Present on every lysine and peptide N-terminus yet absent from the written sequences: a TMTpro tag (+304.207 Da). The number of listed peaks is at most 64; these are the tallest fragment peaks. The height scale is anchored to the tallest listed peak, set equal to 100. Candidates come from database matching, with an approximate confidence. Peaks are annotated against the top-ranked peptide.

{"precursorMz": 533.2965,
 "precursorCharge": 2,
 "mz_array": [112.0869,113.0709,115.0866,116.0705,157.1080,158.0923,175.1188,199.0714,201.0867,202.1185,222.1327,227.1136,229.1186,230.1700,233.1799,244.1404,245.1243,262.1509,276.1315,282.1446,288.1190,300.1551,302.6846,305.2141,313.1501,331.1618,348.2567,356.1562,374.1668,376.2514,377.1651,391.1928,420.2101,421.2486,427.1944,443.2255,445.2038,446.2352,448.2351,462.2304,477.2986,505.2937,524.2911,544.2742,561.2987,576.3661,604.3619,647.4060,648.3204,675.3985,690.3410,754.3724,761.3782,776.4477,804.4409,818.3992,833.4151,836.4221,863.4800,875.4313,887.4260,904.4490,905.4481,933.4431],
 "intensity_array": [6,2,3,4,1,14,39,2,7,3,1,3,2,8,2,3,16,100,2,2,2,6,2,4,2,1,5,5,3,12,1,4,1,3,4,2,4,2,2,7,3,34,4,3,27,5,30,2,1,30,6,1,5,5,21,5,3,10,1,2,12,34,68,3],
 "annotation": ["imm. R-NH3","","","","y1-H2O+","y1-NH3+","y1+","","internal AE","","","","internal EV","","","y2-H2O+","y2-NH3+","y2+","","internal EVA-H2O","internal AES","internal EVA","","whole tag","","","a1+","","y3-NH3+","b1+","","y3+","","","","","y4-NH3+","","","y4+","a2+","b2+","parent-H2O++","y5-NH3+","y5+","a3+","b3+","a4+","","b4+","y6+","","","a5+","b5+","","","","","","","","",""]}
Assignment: AEVAESR - 0.99
Precursor error: -0.2 ppm | Intensity explained: 67% | Bond coverage: 6 of 6 | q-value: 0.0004 | Neutral mass: 1064.578 Da | Stretches of unproven order: none

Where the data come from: Species sampled: Mus musculus. Sample conditions: strain: C57BL/6J; genotype: wild type; mixed in run: ages 6, 15, 24 and 30 months. Protein cleavage by trypsin. What were the spectra measured on? Orbitrap Fusion Lumos.